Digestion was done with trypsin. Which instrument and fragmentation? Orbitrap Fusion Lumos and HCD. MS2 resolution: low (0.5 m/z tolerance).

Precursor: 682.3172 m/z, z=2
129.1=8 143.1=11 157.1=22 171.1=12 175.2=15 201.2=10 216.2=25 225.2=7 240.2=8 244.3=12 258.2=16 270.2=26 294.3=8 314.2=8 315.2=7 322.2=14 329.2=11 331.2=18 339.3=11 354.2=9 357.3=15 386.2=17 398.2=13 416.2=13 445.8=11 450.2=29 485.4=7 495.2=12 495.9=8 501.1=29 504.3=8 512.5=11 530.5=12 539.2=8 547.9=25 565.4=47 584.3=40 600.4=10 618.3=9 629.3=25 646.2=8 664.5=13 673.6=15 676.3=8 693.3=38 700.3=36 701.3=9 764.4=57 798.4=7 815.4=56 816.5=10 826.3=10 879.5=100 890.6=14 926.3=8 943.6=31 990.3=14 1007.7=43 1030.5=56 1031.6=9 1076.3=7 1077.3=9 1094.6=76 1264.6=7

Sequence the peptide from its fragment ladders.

A precursor at m/z 682.3172 with charge 2+ means a neutral mass of 1362.620 Da.

Series: y; read from: C-terminus; start: water plus a proton (19.018):
y1 175.2: +156.2 = R
y2 322.2: +147.0 = possibly F, or M(+15.99)
y3 450.2: +128.0 = K/Q
y4 565.4: +115.2 = D
y5 693.3: +127.9 = K/Q
y6 764.4: +71.1 = A
y7 879.5: +115.1 = D
y8 1007.7: +128.2 = K/Q
y9 1094.6: +86.9 = S
y11 1264.6: +170.0 = a gap that may be A + V, or G + L/I (this step gives no order)
From the final y ion to the full peptide (MH+): 99.0 = V

b ions, from the N-terminus, starting at a proton (1.007):
b 157.1: +156.1 = a gap that may be R, or G + V (this step gives no order)
b 270.2: +113.1 = L/I
b 357.3: +87.1 = S
b 485.4: +128.1 = K/Q
b 600.4: +115.0 = D

Between the cleavages of b 157.1 and y 1264.6, by the precursor mass: 57.1 = G

These steps get as far as VGLS(K/Q)DA(K/Q)D(K/Q)[gap 147.0]R, leaving the gaps open. L stands for leucine or isoleucine, which have the same mass.

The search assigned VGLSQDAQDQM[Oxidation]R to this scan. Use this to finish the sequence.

Gap 147.0 -> M[Oxidation] (147.035)
Calculated mass 1362.620 Da; observed 1362.620 Da.

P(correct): 99%
Labelled peaks: 879.5 [y7] | 1094.6 [y9] | 764.4 [y6] | 565.4 [y4] | 1007.7 [y8] | 693.3 [y5] | 450.2 [y3] | 270.2 [b3] | 547.9 [y9^2] | 157.1 [b2] | 357.3 [b4] | 175.2 [y1] | 673.6 [prec-18^2] | 322.2 [y2] | 329.2 [a4] | 339.3 [b4-18] | 600.4 [b6] | 129.1 [a2] | 676.3 [y5-17] | 504.3 [y8^2] | 485.4 [b5] | 1264.6 [y11]